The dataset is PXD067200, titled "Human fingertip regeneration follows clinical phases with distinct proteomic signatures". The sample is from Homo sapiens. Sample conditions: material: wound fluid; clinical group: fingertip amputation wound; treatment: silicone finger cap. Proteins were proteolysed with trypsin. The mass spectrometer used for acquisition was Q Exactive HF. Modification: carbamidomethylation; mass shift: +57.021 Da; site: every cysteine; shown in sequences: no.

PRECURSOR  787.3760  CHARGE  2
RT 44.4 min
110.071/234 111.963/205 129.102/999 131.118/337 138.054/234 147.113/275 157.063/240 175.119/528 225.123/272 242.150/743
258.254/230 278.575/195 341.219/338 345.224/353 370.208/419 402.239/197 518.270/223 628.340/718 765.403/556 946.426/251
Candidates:
  LQQYEM[Oxidation]HGPEGLR [firm, 99%]
PTMs: oxidation on M6; Explained intensity: 51%; Cleavages seen: 6 of 12; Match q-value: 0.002; Organism: Homo sapiens
Interpreted peaks:
| m/z | ion |
|---|---|
| 175.119 | y1 +R |
| 345.224 | y3 +GL |
| 628.340 | y6 +GPE |
| 765.403 | y7 +H |
| 242.150 | b2 +LQ |
| 370.208 | b3 +Q |
| 225.123 | b2-17 |
| 110.071 | Imm-H |